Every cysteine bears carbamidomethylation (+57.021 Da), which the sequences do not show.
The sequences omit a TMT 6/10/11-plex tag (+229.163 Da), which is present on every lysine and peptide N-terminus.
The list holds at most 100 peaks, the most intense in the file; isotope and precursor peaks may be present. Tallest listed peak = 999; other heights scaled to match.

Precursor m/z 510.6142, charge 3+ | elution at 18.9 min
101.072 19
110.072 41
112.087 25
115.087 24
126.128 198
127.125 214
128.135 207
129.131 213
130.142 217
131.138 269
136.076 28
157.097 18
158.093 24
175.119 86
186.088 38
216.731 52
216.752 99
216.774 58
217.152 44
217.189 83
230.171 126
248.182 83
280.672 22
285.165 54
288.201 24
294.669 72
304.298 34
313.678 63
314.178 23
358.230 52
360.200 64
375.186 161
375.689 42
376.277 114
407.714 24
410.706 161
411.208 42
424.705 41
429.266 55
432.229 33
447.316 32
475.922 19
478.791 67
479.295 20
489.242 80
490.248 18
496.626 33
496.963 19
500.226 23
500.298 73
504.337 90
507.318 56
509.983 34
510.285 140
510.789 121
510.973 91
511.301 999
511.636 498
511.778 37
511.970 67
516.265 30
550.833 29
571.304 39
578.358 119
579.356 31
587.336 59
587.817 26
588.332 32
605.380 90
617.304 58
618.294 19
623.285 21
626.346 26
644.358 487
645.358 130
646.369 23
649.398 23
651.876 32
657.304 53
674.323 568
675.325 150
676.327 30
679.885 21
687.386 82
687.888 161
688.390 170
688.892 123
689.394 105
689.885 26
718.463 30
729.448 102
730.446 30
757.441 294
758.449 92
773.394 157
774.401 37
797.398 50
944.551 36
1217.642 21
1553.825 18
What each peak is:
175.12: y1
360.20: y3
489.24: y4
617.30: y5
674.32: y6
773.39: y7
358.23: b1
429.27: b2
500.30: b3
587.34: b4
644.36: b5
757.44: b6
158.09: y1-NH3
657.30: y6-NH3
626.35: b5-H2O
729.45: a6
101.07: immonium Q
112.09: immonium R-NH3
230.17: whole tag
126.13: reporter
127.13: reporter
128.14: reporter
129.13: reporter
130.14: reporter
131.14: reporter
490.25: y4 isotope
645.36: b5 isotope
675.33: y6 isotope
676.33: y6 2nd isotope
730.45: a6 isotope
758.45: b6 isotope
774.40: y7 isotope
Match: QAASGLVGQENAR [confident, 99%]
Mods: only the fixed ones
Theoretical neutral mass: 1528.8161 Da
Precursor error: +3.1 ppm
Explained intensity: 45%
Backbone bonds with an ion: 11 of 12
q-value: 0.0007
Observed mass: 1528.821 Da
Residues the ladder does not order: N11-A12
Probably co-isolated: SDRPELTGAK, charge 3, m/z 511.30; its peaks: y1 376.28, b2 432.23, y2 447.32, y3 504.34, b3 588.33, y4 605.38, y5 718.46

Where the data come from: The analysed material came from Rattus norvegicus. Sample details: material: adenohypophysis; multiplexed conditions: negative control and GnRH (gonadorelin) treated. Digested with trypsin. Measured on Q Exactive HF (HCD).